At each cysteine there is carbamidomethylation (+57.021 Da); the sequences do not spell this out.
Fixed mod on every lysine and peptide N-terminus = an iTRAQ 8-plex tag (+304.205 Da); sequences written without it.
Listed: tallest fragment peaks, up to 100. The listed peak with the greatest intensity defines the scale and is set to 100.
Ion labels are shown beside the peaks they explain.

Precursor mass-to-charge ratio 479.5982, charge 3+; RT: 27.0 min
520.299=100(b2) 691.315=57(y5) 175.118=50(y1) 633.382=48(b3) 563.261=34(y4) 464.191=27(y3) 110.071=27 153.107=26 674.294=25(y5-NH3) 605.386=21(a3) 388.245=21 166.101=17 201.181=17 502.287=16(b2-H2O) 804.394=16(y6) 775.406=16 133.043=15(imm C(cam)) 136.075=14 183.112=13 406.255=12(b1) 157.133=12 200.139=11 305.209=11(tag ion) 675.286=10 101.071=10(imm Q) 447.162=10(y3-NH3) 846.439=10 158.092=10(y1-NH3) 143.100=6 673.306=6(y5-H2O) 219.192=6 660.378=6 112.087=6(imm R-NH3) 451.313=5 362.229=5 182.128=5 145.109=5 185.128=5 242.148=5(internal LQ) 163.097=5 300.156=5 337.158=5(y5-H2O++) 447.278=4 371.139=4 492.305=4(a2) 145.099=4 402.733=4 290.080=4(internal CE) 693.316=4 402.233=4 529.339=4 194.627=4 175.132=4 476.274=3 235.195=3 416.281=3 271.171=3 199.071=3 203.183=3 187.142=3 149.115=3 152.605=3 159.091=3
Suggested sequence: TNLLQVCER, probability 99%
Modified residues: only the fixed ones; Precursor mass error: -2.2 ppm; Intensity explained: 61%; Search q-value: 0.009; Observed mass: 1435.773 Da; Stretches of unproven order: C7-E8

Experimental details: The peptides come from proteins digested with trypsin. MS instrument: Q Exactive.